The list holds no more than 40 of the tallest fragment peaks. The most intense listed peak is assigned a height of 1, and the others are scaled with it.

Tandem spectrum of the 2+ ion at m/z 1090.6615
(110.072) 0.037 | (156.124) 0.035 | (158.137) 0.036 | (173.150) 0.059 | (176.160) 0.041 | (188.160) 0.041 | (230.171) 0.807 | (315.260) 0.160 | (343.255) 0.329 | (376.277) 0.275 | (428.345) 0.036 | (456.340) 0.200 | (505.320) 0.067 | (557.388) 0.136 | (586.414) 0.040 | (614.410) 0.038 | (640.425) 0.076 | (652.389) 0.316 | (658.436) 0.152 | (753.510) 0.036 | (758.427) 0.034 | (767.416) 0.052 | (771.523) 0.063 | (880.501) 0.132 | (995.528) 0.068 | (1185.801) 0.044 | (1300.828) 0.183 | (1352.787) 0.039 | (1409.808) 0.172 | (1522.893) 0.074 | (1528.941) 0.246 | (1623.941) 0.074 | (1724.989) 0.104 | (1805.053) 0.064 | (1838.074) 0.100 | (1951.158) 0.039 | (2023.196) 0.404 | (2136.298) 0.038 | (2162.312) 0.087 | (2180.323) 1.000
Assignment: [+229.1629]-LLTTIGK[+229.1629]DLDFEK[+229.1629], almost certain, 99%
Theoretical neutral mass: 2179.3073 Da
Explained intensity: 84%
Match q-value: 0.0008
Order not fixed by the main ion series: none
Peak labels:
* 2180.323 = p
* 230.171 = cleaved tag
* 343.255 = b1
* 652.389 = y3
* 376.277 = y1
* 1528.941 = b10
* 456.340 = b2
* 1300.828 = b8
* 1409.808 = y8
* 315.260 = a1
* 658.436 = b4
* 557.388 = b3
* 880.501 = y5
* 1724.989 = y11
* 1838.074 = y12
* 640.425 = b4-H2O
* 1522.893 = y9
* 1623.941 = y10
* 995.528 = y6
* 505.320 = y2
* 1805.053 = b12
* 771.523 = b5
* 767.416 = y4
* 1185.801 = b7
* 1352.787 = y7
* 428.345 = a2
* 753.510 = b5-H2O

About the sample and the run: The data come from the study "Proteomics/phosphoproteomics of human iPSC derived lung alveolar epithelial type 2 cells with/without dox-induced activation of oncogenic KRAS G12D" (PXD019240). The sample comes from Homo sapiens. Sample conditions: strain: iPSC line with NKX2-1 GFP and SFTPC tdTomato reporters; material: iPSC-derived alveolar epithelial type 2 cells; genotype: doxycycline-inducible KRAS G12D in AAVS1; extract: whole proteome; tmt mix: doxycycline vs vehicle. Cleavage enzyme: trypsin. Instrument used: Q Exactive HF-X. The software merged each recognised isotope cluster into one peak at charge 1.